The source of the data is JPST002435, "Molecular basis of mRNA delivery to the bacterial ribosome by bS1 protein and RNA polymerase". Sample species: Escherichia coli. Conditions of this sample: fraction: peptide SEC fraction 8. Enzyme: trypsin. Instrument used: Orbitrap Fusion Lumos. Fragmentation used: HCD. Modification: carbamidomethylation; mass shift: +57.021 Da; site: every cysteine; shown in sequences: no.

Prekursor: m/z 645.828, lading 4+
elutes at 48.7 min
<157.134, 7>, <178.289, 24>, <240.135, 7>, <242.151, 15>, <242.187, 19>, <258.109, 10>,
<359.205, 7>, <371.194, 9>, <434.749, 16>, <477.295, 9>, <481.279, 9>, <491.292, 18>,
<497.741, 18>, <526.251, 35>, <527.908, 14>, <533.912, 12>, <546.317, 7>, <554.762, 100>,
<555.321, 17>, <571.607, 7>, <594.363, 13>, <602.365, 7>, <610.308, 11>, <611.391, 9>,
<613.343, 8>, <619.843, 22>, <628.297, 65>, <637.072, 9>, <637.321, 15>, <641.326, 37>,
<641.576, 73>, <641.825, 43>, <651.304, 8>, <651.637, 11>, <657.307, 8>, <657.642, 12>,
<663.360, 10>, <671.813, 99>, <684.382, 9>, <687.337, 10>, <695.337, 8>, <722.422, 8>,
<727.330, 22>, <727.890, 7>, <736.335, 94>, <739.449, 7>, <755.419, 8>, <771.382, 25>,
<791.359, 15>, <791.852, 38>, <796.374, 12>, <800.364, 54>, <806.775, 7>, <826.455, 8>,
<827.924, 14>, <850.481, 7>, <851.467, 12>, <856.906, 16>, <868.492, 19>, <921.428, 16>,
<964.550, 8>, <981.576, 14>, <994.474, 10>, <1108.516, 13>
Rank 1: QKQLLQELQESFGGPTGEHNSPR [0.99]
PTMs: none | Molecular formula: C110H174N34O38 | Monoisotopic mass: 2579.2728 Da | Matched intensity: 83% | Bond coverage: 13 of 22 | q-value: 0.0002 | Species: Escherichia coli | Precursor neutral mass: 2579.283 Da | Order not shown by the fragments: Q1-L5, P15-T16, G17-E18, H19-N20, S21-R23
Identified fragments:
359.205	y3
610.308	y5
796.374	y7
994.474	y9
497.741	y9 2+
526.251	y10 2+
1108.516	y11
554.762	y11 2+
628.297	y12 2+
671.813	y13 2+
736.335	y14 2+
800.364	y15 2+
533.912	y15 3+
856.906	y16 2+
571.607	y16 3+
921.428	y17 2+
657.307	y18 3+
611.391	b5
739.449	b6
868.492	b7
434.749	b7 2+
981.576	b8
491.292	b8 2+
555.321	b9 2+
619.843	b10 2+
663.360	b11 2+
727.330	y14-H2O 2+
791.359	y15-H2O 2+
791.852	y15-NH3 2+
240.135	b2-NH3
481.279	b4-NH3
594.363	b5-NH3
722.422	b6-NH3
850.481	b7-H2O
851.467	b7-NH3
964.550	b8-NH3
546.317	b9-H2O 2+
727.890	b12-H2O 2+
641.326	parent-H2O 4+
641.576	parent-NH3 4+
242.151	internal QL
258.109	internal QE
371.194	internal LQE
641.825	parent-NH3 4+ M+1
657.642	y18 3+ M+1